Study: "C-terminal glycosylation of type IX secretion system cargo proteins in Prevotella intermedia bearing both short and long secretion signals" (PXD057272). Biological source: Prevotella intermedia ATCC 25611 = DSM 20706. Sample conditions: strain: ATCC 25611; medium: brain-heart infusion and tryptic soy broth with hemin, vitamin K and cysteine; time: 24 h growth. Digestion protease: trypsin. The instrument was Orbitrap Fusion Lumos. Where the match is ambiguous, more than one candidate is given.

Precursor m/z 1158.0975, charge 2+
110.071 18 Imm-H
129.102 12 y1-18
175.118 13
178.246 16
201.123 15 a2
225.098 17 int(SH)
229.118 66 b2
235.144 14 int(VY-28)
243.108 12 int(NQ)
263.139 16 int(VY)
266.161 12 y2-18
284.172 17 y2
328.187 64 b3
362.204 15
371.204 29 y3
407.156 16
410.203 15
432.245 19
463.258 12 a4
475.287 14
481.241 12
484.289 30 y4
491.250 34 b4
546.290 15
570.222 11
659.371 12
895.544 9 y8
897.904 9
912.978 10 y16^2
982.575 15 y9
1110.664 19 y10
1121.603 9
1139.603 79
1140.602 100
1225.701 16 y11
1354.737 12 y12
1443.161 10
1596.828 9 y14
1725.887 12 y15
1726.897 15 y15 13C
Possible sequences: {"VEVYVENQEDKSGQLILSHK": 0.99}
Molecular formula: C101H163N27O35 | Calculated mass: 2314.1805 Da | Precursor mass error: -0.0 ppm | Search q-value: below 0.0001 | Precursor neutral mass: 2314.180 Da | Residues the ladder does not order: V1-E2, N7-Q8, G13-I16, H19-K20